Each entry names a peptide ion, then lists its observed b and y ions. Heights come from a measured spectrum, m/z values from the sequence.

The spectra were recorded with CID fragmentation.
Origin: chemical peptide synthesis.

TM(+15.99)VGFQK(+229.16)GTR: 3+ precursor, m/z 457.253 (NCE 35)
175.119,"2" y1+
249.090,"10" b2+
333.188,"2" y3+
345.727,"3" y4++
348.159,"5" b3+
409.756,"3" y5++
483.290,"5" y6++
511.801,"28" y7++
552.249,"2" b5+
561.335,"100" y8++
598.321,"2" b9++
634.853,"5" y9++

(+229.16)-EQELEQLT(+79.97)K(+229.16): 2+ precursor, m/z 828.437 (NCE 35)
359.213,"17" b1+
376.276,"100" y1+
399.720,"1" y4++
464.241,"1" y5++
487.271,"7" b2+
520.783,"4" y6++
557.290,"5" y2+
585.304,"11" y7++
616.314,"30" b3+
670.374,"17" y3+
729.398,"30" b4+
798.432,"22" y4+
858.441,"32" b5+
927.475,"5" y5+
986.499,"19" b6+
1040.559,"11" y6+
1099.583,"30" b7+
1169.602,"4" y7+
1280.597,"5" b8+
1297.660,"2" y8+

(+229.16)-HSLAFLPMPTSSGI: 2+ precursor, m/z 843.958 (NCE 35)
367.229,"2" b1+
498.297,"6" b7++
561.288,"43" y6+
563.818,"8" b8++
567.345,"4" b3+
612.344,"2" b9++
638.382,"9" b4+
662.868,"8" b10++
692.328,"10" y7+
706.384,"2" b11++
749.900,"4" b12++
778.411,"20" b13++
785.451,"34" b5+
789.381,"67" y8+
898.535,"100" b6+
902.465,"22" y9+
995.588,"6" b7+
1049.534,"4" y10+
1120.571,"3" y11+
1126.628,"68" b8+
1324.729,"1" b10+

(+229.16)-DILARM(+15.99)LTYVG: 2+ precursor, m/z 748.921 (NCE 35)
338.171,"2" y3+
345.197,"39" b1+
399.755,"12" b5++
428.223,"1" y7++
439.219,"1" y4+
458.281,"15" b2+
463.742,"1" y8++
473.273,"6" b6++
520.284,"1" y9++
529.815,"9" b7++
552.303,"2" y5+
571.365,"25" b3+
576.826,"2" y10++
580.339,"25" b8++
642.402,"16" b4+
661.871,"90" b9++
699.338,"10" y6+
711.405,"100" b10++
798.503,"10" b5+
855.439,"5" y7+
926.476,"9" y8+
945.539,"2" b6+
1039.560,"11" y9+
1058.623,"6" b7+
1152.645,"19" y10+
1159.671,"8" b8+
1322.734,"8" b9+

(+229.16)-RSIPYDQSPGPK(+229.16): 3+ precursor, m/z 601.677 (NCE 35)
237.155,"6" b2++
293.697,"2" b3++
314.205,"17" y4++
342.224,"1" b4++
357.721,"3" y5++
376.276,"9" y1+
423.755,"2" b5++
473.328,"20" y2+
481.269,"100" b6++
530.350,"15" y3+
545.298,"17" b7++
586.387,"6" b3+
588.814,"46" b8++
609.322,"1" y9++
627.403,"49" y4+
637.341,"3" b9++
665.864,"10" y10++
714.435,"8" y5+
842.493,"18" y6+
846.503,"2" b5+
961.530,"5" b6+
1089.589,"3" b7+
1176.621,"7" b8+

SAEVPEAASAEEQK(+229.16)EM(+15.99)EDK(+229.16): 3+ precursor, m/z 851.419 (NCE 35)
288.119,"4" b3+
376.276,"3" y1+
387.187,"7" b4+
491.303,"1" y2+
620.345,"1" y3+
627.344,"3" y6++
684.320,"2" b7+
691.374,"2" y7++
755.357,"11" b8+
767.381,"2" y4+
820.416,"15" y9++
828.918,"3" b14++
893.439,"2" b15++
896.423,"2" y5+
899.451,"9" y11++
913.426,"1" b10+
934.969,"7" y12++
966.957,"1" b16++
970.488,"4" y13++
1031.478,"2" b17++
1035.009,"2" y14++
1083.536,"100" y15++
1133.070,"2" y16++
1197.591,"2" y17++

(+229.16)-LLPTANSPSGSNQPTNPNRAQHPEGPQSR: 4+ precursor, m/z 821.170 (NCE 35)
343.254,"7" b1+
385.693,"5" y7++
456.338,"25" b2+
487.262,"1" y4+
491.915,"1" y13+++
529.929,"1" y14+++
544.284,"9" y5+
553.391,"2" b3+
595.963,"12" y16+++
638.649,"2" y17+++
654.439,"13" b4+
673.326,"3" y6+
676.663,"7" y18+++
688.843,"1" y12++
705.674,"6" y19+++
724.681,"5" y20+++
725.476,"28" b5+
737.369,"13" y13++
753.692,"4" y21+++
770.379,"24" y7+
786.043,"100" y22+++
794.390,"13" y14++
838.100,"21" b22+++
839.519,"19" b6+
844.914,"3" y15++
853.068,"9" y24+++
870.451,"1" b23+++
876.747,"5" y25+++
893.441,"49" y16++
907.438,"7" y8+
910.429,"1" y26+++
913.465,"6" b24+++
926.551,"41" b7+
932.472,"2" b25+++
942.780,"14" y27+++
957.470,"6" y17++
980.475,"4" y28+++
1007.509,"2" b27+++
1014.491,"17" y18++
1035.497,"1" y9+
1036.520,"2" b28+++
1058.007,"10" y19++
1086.518,"9" y20++
1088.569,"1" b19++
1106.534,"2" y10+
1110.636,"4" b9+
1124.088,"2" b20++
1130.034,"21" y21++
1167.657,"2" b10+
1178.561,"96" y22++
1188.117,"10" b21++
1222.077,"10" y23++
1254.689,"2" b11+
1256.646,"6" b22++
1279.098,"4" y24++
1368.732,"2" b12+
1369.694,"1" b24++
1496.791,"3" b13+

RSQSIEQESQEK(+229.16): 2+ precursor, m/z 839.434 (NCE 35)
351.182,"1" b6++
372.199,"3" b3+
376.276,"55" y1+
415.212,"1" b7++
459.231,"11" b4+
479.733,"3" b8++
489.259,"1" y6++
505.318,"18" y2+
553.780,"3" y7++
572.315,"7" b5+
587.278,"3" b10++
610.322,"11" y8++
633.377,"16" y3+
651.800,"5" b11++
653.838,"4" y9++
701.358,"70" b6+
717.867,"3" y10++
720.409,"100" y4+
761.383,"22" y11++
829.416,"5" b7+
849.452,"14" y5+
958.459,"51" b8+
977.510,"52" y6+
1045.491,"5" b9+
1106.553,"19" y7+
1173.549,"10" b10+
1219.637,"7" y8+
1302.592,"44" b11+
1306.669,"8" y9+
1434.727,"1" y10+
1521.759,"63" y11+